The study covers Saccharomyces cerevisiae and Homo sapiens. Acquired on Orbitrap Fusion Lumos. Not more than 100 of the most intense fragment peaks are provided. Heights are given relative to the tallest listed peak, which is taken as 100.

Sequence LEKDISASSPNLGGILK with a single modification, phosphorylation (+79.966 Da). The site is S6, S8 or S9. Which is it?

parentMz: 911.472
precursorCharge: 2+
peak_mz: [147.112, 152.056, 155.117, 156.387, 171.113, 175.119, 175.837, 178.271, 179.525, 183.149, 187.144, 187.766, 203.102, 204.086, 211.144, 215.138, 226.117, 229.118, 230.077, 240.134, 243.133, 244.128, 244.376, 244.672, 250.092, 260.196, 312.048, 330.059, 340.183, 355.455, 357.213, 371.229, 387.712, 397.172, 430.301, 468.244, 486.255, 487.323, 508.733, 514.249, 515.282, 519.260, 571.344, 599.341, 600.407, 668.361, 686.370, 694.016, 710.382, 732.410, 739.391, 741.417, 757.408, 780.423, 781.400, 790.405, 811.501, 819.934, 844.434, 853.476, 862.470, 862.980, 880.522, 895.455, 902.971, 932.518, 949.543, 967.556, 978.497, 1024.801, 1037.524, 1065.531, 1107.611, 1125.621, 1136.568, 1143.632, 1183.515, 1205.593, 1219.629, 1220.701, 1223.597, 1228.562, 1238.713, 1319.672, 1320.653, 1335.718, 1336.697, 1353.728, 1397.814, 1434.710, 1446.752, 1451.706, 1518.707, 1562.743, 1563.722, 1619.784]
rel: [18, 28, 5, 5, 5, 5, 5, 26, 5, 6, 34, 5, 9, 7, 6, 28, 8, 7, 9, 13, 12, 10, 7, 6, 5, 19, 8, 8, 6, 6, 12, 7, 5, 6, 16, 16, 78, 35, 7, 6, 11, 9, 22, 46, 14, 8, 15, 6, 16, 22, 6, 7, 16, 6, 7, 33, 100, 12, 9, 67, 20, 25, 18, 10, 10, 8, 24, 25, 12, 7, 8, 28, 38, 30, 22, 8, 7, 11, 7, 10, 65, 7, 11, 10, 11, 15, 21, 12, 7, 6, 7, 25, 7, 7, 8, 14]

For b8 at 844.434 and y9 at 978.497, S9 gives a match and placement on S8 gives none. Ion evidence (b7 at 757.408, y10 at 1065.531 and y11 at 1136.568) fits S9, not S6. The modification is on S9: LEKDISASS[Phospho]PNLGGILK.

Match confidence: 99%
Interpreted peaks:
ion	m/z
y1	147.112
LG internal	171.113
a2	215.138
DI internal	229.118
b2	243.133
KD internal	244.128
y2	260.196
KDI internal	357.213
b3	371.229
y4	430.301
b4-H2O	468.244
b4	486.255
y5	487.323
a5	571.344
b5	599.341
y6	600.407
b6-H2O	668.361
b6	686.370
b7-H2O	739.391
y15-H3PO4²⁺	741.417
b7	757.408
y15-H2O²⁺	781.400
y15²⁺	790.405
y8	811.501
b8	844.434
y9-H3PO4	880.522
y10-H3PO4	967.556
y9	978.497
y10	1065.531
y12-H3PO4	1125.621
y11	1136.568
y12-H2O	1205.593
y12	1223.597
y13-H3PO4	1238.713
y14-H3PO4	1353.728
y14	1451.706
b15	1562.743
b15 iso1	1563.722